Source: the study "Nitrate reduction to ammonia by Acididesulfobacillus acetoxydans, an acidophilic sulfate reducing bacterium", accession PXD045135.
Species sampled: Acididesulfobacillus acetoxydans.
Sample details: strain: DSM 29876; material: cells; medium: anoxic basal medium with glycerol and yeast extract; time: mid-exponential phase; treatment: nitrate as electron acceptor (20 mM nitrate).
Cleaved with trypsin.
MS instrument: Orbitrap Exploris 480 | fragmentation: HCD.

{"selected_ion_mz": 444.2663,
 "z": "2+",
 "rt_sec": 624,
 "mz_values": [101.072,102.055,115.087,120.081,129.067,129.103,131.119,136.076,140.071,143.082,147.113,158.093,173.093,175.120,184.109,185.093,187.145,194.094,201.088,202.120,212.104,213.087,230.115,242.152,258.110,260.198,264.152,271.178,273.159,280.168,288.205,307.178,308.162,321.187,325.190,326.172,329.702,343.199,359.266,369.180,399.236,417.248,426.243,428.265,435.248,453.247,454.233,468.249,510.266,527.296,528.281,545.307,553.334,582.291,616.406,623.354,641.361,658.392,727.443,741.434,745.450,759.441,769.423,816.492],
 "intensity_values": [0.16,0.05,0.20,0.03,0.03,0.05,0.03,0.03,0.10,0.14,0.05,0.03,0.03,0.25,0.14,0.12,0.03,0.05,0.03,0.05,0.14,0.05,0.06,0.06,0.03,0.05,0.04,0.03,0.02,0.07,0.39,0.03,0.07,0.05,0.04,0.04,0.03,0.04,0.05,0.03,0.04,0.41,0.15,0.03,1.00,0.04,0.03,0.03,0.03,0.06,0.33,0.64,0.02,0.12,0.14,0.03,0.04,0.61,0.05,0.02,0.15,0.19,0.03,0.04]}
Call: AAEGTVVLK
Estimated confidence: fairly high
Chemical formula: C39H70N10O13; Precursor error: +6.4 ppm; Bond coverage: 6 of 8; Protein match: FAD-dependent pyridine nucleotide-disulfide oxidoreductase (DEACI_1029, A0A8S0XAV8)
Peak labels: y1 (147.113) | y2 (260.198) | y3 (359.266) | y6 (616.406) | y7 (745.450) | y8 (816.492) | b2 (143.082) | y1-H2O (129.103) | y7-H2O (727.443) | a2 (115.087) | immonium E (102.055)
Probable second peptide in the scan: QTLQEIR (2+, m/z 444.25): y1 (175.120) | b2 (230.115) | y2 (288.205) | b3 (343.199) | y3 (417.248) | y4 (545.307) | y5 (658.392) | y6 (759.441)